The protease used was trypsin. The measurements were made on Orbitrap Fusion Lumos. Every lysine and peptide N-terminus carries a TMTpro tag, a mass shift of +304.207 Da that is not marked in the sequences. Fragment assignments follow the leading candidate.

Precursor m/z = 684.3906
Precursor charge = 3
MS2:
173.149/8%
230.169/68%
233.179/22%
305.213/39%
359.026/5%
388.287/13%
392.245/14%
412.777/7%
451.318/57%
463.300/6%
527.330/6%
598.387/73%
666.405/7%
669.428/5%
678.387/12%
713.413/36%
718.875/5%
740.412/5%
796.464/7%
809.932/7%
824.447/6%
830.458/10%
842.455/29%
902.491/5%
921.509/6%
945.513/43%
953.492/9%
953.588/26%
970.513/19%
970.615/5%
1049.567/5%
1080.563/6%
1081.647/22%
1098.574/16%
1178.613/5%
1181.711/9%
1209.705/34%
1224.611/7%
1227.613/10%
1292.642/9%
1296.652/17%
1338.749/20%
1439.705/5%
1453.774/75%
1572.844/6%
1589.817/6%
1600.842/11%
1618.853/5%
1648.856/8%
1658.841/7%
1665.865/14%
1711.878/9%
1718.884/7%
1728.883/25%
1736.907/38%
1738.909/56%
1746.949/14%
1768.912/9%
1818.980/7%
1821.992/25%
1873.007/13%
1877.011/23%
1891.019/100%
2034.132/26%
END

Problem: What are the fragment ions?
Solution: {"451.318": "y1", "598.387": "y2", "713.413": "y3", "842.455": "y4", "970.513": "y5", "1098.574": "y6", "1227.613": "y7", "830.458": "y8++", "392.245": "b1", "412.777": "b2++", "953.588": "b3", "1081.647": "b4", "1209.705": "b5", "1338.749": "b6", "1453.774": "b7", "1600.842": "b8", "824.447": "y4-H2O", "953.492": "y5-NH3", "1080.563": "y6-H2O", "718.875": "b7-NH3++", "1181.711": "a5", "1572.844": "a8", "678.387": "precursor-H2O+++", "305.213": "cleaved tag"}

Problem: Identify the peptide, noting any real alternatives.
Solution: SKEQQEDFK
Match confidence: secure

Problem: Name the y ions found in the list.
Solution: y1, y2, y3, y4, y5, y6, y7 and y8.

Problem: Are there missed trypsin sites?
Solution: 1, on the C-terminal side of K2.

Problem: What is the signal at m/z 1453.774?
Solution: m/z 1453.774 is due to b7, that is, the first 7 residues (SKEQQED), charge 1+.

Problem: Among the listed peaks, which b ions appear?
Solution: b1, b2, b3, b4, b5, b6, b7 and b8.